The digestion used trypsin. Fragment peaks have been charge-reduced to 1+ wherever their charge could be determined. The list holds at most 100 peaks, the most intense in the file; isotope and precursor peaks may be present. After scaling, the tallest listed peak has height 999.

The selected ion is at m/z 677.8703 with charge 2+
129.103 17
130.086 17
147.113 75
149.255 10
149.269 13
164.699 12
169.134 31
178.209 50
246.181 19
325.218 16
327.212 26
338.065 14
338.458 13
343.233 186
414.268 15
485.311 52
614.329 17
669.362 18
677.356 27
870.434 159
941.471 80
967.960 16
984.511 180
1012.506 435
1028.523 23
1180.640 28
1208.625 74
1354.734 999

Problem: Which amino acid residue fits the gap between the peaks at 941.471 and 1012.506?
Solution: The spacing comes out at 71.035. That corresponds to alanine (A), residue mass 71.037.

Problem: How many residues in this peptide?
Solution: It contains 13 residues.

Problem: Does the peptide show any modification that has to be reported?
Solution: Modifications to report: none.

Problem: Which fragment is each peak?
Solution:
m/z 147.113: y1
m/z 246.181: y2
m/z 343.233: y3
m/z 414.268: y4
m/z 485.311: y5
m/z 1028.523: y10
m/z 327.212: b3
m/z 870.434: b8
m/z 941.471: b9
m/z 1012.506: b10
m/z 1208.625: b12
m/z 129.103: y1-H2O
m/z 130.086: y1-NH3
m/z 984.511: a10
m/z 669.362: parent-NH3++
m/z 1354.734: parent

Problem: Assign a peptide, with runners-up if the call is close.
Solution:
* RAVPTETDAAPVK (almost certain)

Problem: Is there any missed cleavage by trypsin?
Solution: 1 missed, following R1.

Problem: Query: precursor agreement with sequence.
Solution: Compared with the calculated m/z (677.8699), the error amounts to +0.6 ppm.